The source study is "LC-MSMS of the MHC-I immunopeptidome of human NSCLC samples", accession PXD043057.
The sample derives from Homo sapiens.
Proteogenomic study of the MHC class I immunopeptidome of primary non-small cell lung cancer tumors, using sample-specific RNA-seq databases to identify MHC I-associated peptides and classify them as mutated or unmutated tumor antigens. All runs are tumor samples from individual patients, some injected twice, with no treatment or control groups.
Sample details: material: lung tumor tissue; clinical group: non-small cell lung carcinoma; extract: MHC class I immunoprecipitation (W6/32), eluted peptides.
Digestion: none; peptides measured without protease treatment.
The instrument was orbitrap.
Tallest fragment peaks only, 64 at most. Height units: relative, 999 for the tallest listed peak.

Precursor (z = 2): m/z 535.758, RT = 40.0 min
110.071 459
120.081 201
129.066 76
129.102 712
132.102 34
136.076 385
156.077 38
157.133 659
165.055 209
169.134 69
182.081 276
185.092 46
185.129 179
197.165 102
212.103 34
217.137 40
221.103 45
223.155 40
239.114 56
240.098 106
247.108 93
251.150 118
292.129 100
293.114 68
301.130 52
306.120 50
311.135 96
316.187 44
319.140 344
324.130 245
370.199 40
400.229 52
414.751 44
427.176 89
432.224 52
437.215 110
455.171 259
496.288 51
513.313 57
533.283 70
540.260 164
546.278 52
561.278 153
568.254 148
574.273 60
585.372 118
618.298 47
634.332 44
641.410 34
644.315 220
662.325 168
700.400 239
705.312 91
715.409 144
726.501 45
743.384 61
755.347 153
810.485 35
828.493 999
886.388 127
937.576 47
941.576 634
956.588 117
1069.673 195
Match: ALMGEHIHY, probability 99%
Mods: none | Molecular formula: C48H71N13O13S | Intensity explained: 34% | Cleavages seen: 5 of 8 | Protein match: Cbp/p300-interacting transactivator 2 (CITED2, Q99967) | Taxon: Homo sapiens | Order not fixed by the main ion series: A1-L2, G4-H6
Marked peaks:
- y1, 182.081
- y2, 319.140
- y3, 432.224
- y6, 755.347
- y7, 886.388
- b2, 185.129
- y2-H2O, 301.130
- a2, 157.133
- internal GEH-H2O, 306.120
- internal GEH, 324.130
- internal GEHI, 437.215
- internal MGEH, 455.171
- immonium H, 110.071
- immonium Y, 136.076
Further peaks fit a co-eluting peptide: KLKDRLPSI (2+), giving y1 132.102, y3 316.187, y5 585.372, b5 641.410, y6 700.400, y7 828.493, y8 941.576